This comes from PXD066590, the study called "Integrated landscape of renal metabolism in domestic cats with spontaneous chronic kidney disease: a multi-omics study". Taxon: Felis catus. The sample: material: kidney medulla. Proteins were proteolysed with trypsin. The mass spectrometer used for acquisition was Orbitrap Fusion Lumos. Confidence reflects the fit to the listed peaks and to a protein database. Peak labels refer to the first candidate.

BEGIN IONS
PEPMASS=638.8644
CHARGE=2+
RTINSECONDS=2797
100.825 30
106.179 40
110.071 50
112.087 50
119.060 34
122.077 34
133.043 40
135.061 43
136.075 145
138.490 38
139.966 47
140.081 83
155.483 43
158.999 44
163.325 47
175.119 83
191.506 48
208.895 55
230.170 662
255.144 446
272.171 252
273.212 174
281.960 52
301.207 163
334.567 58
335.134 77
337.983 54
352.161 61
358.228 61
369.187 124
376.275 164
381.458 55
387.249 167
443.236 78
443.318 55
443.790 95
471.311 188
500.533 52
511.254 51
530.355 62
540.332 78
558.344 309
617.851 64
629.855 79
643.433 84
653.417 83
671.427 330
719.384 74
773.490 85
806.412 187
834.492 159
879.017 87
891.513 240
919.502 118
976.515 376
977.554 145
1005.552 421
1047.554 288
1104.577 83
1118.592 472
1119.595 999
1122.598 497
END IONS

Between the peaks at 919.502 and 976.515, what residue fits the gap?
Gap of 57.013 observed, consistent with residue mass 57.021 for glycine (G).

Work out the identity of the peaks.
175.119 = y1 +R, 272.171 = y2 +P, 443.236 = y4 +GN, 719.384 = y6 +IY, 806.412 = y7 +S, 919.502 = y8 +L, 976.515 = y9 +G, 301.207 = b1 +(tmt)-A, 358.228 = b2 +G, 471.311 = b3 +L, 558.344 = b4 +S, 671.427 = b5 +I, 834.492 = b6 +Y, 891.513 = b7 +G, 1005.552 = b8 +N, 255.144 = y2-17, 369.187 = y3-17, 540.332 = b4-18, 653.417 = b5-18, 273.212 = a1, 443.318 = a3, 643.433 = a5, 977.554 = a8, 629.855 = precursor-18^2, 335.134 = int(YGN), 112.087 = immonium R-17, 136.075 = immonium Y, 230.170 = whole tag

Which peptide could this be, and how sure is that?
  (tmt)-AGLSIYGNPR | 0.99

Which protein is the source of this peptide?
Major facilitator superfamily (MFS) profile domain-containing protein (SLC37A4, A0ABI7Y3C4), residues 291 to 300.

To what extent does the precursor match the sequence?
A theoretical m/z of 638.8642 puts the error at +0.3 ppm.

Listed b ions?
b1, b2, b3, b4, b5, b6, b7 and b8.